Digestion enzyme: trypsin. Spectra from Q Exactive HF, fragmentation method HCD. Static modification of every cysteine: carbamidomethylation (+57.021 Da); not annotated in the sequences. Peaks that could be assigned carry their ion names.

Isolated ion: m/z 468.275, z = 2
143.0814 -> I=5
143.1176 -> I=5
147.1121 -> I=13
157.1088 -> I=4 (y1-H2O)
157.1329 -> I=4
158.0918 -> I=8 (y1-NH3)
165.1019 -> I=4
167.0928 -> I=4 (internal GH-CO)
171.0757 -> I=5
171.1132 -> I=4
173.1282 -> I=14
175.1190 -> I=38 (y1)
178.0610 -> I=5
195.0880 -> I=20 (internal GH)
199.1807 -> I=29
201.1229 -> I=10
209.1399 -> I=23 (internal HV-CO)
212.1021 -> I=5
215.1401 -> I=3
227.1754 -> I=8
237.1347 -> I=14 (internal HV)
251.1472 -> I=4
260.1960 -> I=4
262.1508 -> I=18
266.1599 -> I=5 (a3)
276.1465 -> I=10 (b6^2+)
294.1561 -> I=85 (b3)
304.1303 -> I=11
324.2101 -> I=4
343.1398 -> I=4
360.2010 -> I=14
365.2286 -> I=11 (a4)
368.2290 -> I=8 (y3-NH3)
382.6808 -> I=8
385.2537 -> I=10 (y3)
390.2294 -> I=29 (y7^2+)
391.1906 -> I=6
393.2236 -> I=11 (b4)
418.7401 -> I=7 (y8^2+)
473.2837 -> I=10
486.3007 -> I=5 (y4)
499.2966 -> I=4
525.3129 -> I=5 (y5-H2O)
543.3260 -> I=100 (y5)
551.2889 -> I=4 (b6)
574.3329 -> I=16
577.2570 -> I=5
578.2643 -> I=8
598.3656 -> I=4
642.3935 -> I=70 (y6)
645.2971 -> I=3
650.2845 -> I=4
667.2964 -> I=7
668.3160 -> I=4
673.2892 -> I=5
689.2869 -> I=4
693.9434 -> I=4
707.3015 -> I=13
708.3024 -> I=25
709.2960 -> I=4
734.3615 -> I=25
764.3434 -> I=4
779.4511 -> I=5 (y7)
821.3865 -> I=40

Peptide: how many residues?
9 amino acid residues.

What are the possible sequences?
VGHVGTPLR (high, 99%)

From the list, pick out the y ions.
y1, y3, y4, y5, y6, y7 and y8.

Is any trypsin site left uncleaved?
The peptide contains none.